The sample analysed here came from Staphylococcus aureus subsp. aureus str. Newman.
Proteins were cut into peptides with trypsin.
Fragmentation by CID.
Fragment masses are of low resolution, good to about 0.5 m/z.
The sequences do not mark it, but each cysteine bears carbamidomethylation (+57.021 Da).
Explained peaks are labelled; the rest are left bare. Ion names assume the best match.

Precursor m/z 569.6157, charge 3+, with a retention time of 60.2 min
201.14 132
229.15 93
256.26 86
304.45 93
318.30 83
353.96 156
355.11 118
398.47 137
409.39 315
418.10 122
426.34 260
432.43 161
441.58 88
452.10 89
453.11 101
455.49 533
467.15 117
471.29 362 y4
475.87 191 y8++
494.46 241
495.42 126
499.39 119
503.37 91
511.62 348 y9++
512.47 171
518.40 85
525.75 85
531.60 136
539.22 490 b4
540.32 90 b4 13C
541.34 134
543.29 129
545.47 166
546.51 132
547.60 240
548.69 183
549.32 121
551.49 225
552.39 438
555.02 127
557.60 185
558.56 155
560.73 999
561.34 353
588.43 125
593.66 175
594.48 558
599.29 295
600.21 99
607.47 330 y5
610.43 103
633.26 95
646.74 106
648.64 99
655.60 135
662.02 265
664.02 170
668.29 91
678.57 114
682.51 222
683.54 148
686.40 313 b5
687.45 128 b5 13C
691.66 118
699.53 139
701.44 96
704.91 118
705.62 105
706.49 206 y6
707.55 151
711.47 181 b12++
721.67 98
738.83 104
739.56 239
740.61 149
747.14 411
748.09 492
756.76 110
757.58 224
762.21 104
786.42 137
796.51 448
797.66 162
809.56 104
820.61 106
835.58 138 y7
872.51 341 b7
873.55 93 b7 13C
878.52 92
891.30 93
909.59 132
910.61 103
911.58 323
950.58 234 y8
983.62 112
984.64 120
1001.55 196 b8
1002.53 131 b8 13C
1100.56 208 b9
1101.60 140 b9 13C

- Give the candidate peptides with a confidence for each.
  R(+10)EENFADEVK(+8)GQMK(+8) (98%)

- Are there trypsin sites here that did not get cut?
  None present.